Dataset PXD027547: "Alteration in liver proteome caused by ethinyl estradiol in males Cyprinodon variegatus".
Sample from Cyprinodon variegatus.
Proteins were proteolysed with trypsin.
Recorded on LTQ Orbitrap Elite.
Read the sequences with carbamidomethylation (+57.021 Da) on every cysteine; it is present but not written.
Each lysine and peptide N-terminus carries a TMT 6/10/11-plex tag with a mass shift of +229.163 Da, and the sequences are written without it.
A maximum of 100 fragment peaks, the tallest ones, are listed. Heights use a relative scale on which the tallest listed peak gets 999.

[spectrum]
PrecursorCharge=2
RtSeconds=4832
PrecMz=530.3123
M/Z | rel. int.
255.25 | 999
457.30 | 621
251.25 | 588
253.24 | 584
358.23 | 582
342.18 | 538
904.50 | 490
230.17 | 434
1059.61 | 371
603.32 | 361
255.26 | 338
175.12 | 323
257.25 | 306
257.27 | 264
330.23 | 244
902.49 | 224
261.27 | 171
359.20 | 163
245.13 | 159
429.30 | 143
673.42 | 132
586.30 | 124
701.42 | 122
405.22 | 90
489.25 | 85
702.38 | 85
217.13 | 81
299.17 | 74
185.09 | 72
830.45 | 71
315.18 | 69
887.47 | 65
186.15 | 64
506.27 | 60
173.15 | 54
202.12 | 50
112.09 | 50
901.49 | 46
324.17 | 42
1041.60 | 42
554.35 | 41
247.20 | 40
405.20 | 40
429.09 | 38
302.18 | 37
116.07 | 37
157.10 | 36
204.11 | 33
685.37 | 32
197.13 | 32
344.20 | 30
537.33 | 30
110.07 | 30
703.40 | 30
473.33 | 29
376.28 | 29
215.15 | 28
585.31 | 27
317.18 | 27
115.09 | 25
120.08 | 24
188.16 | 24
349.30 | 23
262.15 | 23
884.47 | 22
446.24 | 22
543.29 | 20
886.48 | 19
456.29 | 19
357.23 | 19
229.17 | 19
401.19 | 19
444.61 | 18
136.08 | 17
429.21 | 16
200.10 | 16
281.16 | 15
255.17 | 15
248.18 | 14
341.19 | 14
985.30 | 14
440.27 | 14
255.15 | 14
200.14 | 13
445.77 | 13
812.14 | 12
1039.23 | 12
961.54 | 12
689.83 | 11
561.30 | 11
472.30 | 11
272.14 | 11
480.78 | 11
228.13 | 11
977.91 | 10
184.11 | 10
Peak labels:
* 175.12 = y1 +R
* 262.15 = y2 +S
* 359.20 = y3 +P
* 506.27 = y4 +F
* 603.32 = y5 +P
* 358.23 = b1 +Q
* 457.30 = b2 +V
* 554.35 = b3 +P
* 701.42 = b4 +F
* 245.13 = y2-17
* 341.19 = y3-18
* 342.18 = y3-17
* 489.25 = y4-17
* 585.31 = y5-18
* 586.30 = y5-17
* 685.37 = y6-17
* 440.27 = b2-17
* 330.23 = a1
* 429.30 = a2
* 673.42 = a4
* 1059.61 = precursor
* 344.20 = internal VPF
* 429.21 = internal PFPS
* 112.09 = Imm-R-17
* 120.08 = Imm-F
* 230.17 = tag ion
Peptide call: QVPFPSR
Confidence: 99%
Elemental formula: C46[13C]4H79N12[15N]O12
Matched intensity: 45%
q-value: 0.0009
From protein: 3-hydroxyacyl-CoA dehydrogenase type-2 (A0A3Q2DZR4)
Residues: 219-225
Measured neutral mass: 1058.610 Da